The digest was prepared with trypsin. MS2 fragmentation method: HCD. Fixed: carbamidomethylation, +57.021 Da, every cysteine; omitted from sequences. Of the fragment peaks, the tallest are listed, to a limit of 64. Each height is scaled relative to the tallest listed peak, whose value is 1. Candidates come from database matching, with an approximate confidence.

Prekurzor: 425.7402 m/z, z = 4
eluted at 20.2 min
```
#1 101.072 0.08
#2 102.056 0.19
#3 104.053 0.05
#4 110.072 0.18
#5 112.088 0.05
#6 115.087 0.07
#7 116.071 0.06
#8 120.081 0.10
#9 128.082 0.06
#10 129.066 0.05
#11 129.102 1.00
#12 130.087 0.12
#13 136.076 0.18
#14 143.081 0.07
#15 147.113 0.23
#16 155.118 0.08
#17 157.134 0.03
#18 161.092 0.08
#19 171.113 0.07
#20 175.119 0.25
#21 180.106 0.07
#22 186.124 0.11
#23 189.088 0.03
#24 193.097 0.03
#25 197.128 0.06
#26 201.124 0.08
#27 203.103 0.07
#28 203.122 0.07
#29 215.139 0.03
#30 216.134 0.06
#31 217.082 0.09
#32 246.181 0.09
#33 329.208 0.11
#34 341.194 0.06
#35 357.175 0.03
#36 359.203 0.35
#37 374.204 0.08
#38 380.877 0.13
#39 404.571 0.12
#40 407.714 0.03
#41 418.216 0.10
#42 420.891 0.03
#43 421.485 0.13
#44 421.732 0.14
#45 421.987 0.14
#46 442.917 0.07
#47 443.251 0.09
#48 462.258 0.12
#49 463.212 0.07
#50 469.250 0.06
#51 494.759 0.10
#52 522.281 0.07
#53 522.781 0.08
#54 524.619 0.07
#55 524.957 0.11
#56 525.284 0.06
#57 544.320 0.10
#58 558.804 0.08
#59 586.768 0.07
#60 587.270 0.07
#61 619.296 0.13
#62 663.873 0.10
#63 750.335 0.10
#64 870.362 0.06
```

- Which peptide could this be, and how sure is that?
  KSSAPLKSEDLGKPSR
P(correct): 99%
Close rivals: n/a

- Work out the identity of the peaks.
  y3 = 359.203, y1 = 175.119, immonium E = 102.056, parent-NH3++++ iso2 = 421.987, parent-NH3++++ iso1 = 421.732, parent-NH3++++ = 421.485, y15+++ iso1 = 524.957, y6++ = 329.208, y9++ = 494.759, y5 = 544.320, y12++ = 663.873, y12+++ iso1 = 443.251, b4 = 374.204, y10++ = 558.804, y12+++ = 442.917, b3-H2O++ = 143.081, y15+++ = 524.619, y3++ = 180.106, y3-H2O = 341.194, b2 = 216.134, immonium R-NH3 = 112.088, b4-NH3 = 357.175

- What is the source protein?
  Histone-lysine N-methyltransferase SETD2 (SETD2, Q9BYW2), residues 353 to 368.

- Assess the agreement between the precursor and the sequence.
  From the calculated m/z, 425.7389, an error of +3.1 ppm follows.